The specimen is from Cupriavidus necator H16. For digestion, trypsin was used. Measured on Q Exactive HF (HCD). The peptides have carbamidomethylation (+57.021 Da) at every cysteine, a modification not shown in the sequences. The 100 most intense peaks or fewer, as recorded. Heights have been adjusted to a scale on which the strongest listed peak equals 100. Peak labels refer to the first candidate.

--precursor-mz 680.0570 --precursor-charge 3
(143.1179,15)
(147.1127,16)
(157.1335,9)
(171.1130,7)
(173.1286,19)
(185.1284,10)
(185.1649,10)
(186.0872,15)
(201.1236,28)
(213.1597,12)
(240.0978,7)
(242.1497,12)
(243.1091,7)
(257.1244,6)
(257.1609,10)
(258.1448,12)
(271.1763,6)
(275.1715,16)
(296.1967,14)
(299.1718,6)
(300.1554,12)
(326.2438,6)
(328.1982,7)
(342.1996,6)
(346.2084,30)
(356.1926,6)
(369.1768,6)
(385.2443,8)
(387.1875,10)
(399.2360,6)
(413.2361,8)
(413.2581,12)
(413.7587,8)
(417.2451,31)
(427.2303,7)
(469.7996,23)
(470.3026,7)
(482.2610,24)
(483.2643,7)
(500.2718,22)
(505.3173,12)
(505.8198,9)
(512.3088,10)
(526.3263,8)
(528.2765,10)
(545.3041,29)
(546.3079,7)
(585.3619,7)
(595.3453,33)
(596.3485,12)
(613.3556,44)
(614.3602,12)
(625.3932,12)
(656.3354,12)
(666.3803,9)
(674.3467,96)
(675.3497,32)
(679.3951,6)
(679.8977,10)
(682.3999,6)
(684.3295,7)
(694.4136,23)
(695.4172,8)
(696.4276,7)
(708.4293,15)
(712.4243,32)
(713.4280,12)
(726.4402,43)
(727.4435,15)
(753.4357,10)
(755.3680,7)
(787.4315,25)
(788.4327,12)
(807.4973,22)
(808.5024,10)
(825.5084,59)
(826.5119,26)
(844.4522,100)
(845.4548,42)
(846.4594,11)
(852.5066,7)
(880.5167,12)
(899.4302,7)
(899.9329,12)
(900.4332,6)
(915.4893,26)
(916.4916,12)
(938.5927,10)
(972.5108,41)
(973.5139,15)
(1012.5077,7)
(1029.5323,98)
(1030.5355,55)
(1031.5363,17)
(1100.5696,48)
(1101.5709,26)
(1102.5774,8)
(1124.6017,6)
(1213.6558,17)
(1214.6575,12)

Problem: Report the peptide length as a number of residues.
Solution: The peptide has 21 residues.

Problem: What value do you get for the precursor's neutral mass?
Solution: Computed: 2037.149 Da. Method: (m/z − 1.00728) × 3.

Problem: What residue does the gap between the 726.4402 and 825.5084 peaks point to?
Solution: Delta = 99.0682; match: valine (V) (residue mass 99.0684).

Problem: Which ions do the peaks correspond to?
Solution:
147.11	y1 +K
275.17	y2 +Q
346.21	y3 +A
417.25	y4 +A
545.30	y5 +Q
674.35	y6 +E
787.43	y7 +I
844.45	y8 +G
915.49	y9 +A
972.51	y10 +G
1029.53	y11 +G
1100.57	y12 +A
1213.66	y13 +L
201.12	b2 +IS
385.24	b4 +LA
500.27	b5 +D
613.36	b6 +L
726.44	b7 +I
825.51	b8 +V
938.59	b9 +L
257.16	y2-H2O
258.14	y2-NH3
328.20	y3-H2O
399.24	y4-H2O
528.28	y5-NH3
656.34	y6-H2O
1012.51	y11-NH3
296.20	b3-H2O
482.26	b5-H2O
595.35	b6-H2O
708.43	b7-H2O
807.50	b8-H2O
173.13	a2
585.36	a6
143.12	int(GI-CO)
157.13	int(LA-CO)
171.11	int(GI)
185.13	int(LA)
185.16	int(IV-CO)
186.09	int(AGG)
213.16	int(IV)
242.15	int(LAG)
243.11	int(GGAG)
257.12	int(AGGA)
299.17	int(LAGG)
300.16	int(LAD)
326.24	int(LIV)
342.20	int(DLI)
387.19	int(SLAD)
413.24	int(LADL)
483.26	b5-H2O+i
546.31	y5+i
596.35	b6-H2O+i
614.36	b6+i
675.35	y6+i
727.44	b7+i
788.43	y7+i
808.50	b8-H2O+i
826.51	b8+i
845.45	y8+i
846.46	y8+2i
916.49	y9+i
973.51	y10+i
1030.54	y11+i
1031.54	y11+2i
1101.57	y12+i
1102.58	y12+2i
1214.66	y13+i

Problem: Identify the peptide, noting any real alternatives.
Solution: ISLADLIVLAGGAGIEQAAQK, 99%